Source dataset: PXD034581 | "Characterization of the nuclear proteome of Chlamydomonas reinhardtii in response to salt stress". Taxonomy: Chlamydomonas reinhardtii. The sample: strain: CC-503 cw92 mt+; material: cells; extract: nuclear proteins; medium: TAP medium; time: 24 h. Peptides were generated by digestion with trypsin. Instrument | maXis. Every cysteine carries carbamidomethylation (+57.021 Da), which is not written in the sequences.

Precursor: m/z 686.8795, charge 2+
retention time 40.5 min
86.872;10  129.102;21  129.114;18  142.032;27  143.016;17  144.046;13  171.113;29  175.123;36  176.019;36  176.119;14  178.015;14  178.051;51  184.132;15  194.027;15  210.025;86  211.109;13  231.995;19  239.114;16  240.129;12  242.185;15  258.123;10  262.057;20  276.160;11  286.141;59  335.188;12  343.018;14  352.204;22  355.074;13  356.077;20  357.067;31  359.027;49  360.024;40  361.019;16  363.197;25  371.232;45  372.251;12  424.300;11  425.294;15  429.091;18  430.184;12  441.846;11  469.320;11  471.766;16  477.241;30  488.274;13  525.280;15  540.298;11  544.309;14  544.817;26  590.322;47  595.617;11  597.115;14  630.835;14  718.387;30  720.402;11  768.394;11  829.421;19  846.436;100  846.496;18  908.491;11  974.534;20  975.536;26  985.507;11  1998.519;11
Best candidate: LGDLKQQLNSTR, probability 99%
PTMs: none
Theoretical neutral mass: 1371.7470 Da
Error: -1.9 ppm
Backbone bonds with an ion: 8 of 11
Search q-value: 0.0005
Protein match: Uncharacterized protein (CHLRE_06g259100v5, A0A2K3DMK6)
Position in protein: 1019-1030
Taxon: Chlamydomonas reinhardtii
Neutral mass: 1371.744 Da
Order not shown by the fragments: L1-G2, S10-R12
Labelled peaks:
m/z 129.11: imm. R
m/z 171.11: b2
m/z 286.14: b3
m/z 363.20: y3
m/z 477.24: y4
m/z 540.30: b10-H2O 2+
m/z 544.31: y9 2+
m/z 590.32: y5
m/z 718.39: y6
m/z 829.42: y7-NH3
m/z 846.44: y7
m/z 974.53: y8